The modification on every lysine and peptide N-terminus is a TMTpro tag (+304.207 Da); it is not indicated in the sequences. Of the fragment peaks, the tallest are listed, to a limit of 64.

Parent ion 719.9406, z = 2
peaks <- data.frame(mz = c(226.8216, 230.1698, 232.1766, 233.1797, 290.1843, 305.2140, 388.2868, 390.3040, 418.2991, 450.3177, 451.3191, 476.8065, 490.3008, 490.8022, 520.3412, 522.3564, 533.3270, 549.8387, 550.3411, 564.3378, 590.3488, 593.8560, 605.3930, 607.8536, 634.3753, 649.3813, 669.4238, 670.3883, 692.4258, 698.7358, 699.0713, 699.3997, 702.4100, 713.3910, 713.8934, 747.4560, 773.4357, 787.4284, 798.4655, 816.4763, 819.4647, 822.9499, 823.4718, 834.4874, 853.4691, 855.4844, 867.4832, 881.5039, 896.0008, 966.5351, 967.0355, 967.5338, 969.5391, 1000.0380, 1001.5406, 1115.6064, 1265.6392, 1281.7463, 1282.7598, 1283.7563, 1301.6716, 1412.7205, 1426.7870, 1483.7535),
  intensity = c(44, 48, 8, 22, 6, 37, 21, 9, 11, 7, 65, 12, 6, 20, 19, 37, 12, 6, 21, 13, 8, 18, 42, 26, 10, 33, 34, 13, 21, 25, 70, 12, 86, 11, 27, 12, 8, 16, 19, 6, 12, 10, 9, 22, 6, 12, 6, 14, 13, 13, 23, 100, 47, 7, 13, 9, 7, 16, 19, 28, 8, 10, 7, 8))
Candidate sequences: {"IDTLSPGK": "high, 99%"}
Mods: only the fixed ones; Monoisotopic mass: 1437.8688 Da; Precursor mass error: -1.5 ppm; Intensity explained: 18%; Bond coverage: 6 of 7; Measured neutral mass: 1437.867 Da
Peak labels: tag ion (305.21); a1 (390.30); b1 (418.30); y1 (451.32); b2 (533.33); y3 (605.39); b3 (634.38); y4 (692.43); b4 (747.46); b5-H2O (816.48); b5 (834.49)

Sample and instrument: The peptides result from digestion with trypsin. Measured on Orbitrap Fusion Lumos.